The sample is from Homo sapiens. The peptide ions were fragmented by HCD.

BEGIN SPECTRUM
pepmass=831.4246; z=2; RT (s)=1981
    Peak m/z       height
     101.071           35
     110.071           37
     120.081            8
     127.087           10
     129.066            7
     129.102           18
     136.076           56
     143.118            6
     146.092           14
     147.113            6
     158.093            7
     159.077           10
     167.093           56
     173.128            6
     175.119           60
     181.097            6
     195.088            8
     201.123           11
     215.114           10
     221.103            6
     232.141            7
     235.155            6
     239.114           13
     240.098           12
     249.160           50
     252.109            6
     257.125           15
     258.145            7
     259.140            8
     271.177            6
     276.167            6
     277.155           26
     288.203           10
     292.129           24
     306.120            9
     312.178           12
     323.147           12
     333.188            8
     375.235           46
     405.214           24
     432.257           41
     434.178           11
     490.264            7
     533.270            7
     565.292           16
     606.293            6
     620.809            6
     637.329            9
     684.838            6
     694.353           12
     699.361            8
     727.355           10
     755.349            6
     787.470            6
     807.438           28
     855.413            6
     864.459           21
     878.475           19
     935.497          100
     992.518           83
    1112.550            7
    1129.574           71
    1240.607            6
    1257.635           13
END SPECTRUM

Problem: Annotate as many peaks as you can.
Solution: y2 +RG (232.141), y3 +T (333.188), y4 +V (432.257), y6 +FD (694.353), y7 +L (807.438), y8 +G (864.459), y9 +A (935.497), y10 +G (992.518), y11 +H (1129.574), y11²⁺ (565.292), y12 +Q (1257.635), b2 +LY (277.155), b3 +Q (405.214), b4 +Q (533.270), b6 +HG (727.355), b8 +AG (855.413), y2-NH3 (215.114), y11-NH3 (1112.550), y12-NH3 (1240.607), y12-NH3²⁺ (620.809), y13-NH3²⁺ (684.838), a2 (249.160), a6 (699.361), internal GA (129.066), internal HG-CO (167.093), internal VT-CO (173.128), internal HG (195.088), internal VT (201.123), internal QQ (257.125), internal YQ (292.129), internal QHG (323.147), Imm-Q (101.071), Imm-H (110.071), Imm-F (120.081), Imm-Y (136.076)

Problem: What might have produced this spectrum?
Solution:
1. LYQQHGAGLFDVTRG, probability 99%

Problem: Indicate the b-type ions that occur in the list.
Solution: b2, b3, b4, b6 and b8.